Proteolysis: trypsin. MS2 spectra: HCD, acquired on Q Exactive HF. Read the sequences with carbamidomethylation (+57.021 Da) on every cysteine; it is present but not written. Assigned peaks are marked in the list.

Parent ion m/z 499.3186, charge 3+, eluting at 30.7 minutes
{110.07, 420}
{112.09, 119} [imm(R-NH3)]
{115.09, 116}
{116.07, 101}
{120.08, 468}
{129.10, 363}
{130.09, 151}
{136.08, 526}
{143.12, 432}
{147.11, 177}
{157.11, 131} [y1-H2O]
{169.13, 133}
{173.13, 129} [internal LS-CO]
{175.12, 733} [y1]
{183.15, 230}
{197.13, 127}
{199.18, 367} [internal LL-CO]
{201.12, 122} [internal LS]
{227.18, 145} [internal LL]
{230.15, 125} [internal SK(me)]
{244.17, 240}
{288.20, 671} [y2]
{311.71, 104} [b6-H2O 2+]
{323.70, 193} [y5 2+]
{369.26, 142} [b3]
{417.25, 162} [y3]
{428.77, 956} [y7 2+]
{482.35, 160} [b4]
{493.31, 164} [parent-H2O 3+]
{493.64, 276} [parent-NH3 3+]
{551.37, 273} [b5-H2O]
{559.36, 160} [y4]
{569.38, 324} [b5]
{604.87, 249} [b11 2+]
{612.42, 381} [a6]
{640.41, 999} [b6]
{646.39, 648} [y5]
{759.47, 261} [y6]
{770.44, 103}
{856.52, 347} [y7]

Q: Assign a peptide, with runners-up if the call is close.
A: RVLLSAPLSK(me)ELR (good)

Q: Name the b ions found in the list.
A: b3, b4, b5, b6 and b11.